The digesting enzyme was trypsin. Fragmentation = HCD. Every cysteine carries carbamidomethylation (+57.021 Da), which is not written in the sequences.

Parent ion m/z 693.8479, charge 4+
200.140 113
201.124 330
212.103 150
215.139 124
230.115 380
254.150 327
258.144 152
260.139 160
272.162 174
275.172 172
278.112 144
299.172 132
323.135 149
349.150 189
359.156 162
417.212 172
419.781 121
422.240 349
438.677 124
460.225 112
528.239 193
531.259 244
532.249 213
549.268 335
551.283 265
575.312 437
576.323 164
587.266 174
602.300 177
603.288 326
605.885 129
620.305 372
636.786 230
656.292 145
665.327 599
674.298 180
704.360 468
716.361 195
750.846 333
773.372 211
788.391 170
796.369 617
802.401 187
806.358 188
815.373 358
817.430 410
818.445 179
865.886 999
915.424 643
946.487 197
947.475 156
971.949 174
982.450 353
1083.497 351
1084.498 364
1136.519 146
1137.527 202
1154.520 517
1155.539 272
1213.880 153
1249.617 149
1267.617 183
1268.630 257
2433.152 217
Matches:
1. ASLYNAISVEETQVLATWMNEFQK	99%
Mods: none
Chemical formula: C124H190N30O40S
Bond coverage: 11 of 23
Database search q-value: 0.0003
Fragment assignments: {"b3-H2O": 254.150, "y2-NH3": 258.144, "b3": 272.162, "y2": 275.172, "internal NAI": 299.172, "internal YNA": 349.150, "internal ETQ": 359.156, "b4-H2O": 417.212, "y3": 422.240, "b5-H2O": 531.259, "b5": 549.268, "y4": 551.283, "b6-H2O": 602.300, "b6": 620.305, "y5": 665.327, "b7-NH3": 716.361, "y6": 796.369, "y7": 982.450, "y8": 1083.497, "y8 iso1": 1084.498, "y9-H2O": 1136.519, "y9-H2O iso1": 1137.527, "y10-H2O": 1249.617, "y10": 1267.617, "y10 iso1": 1268.630}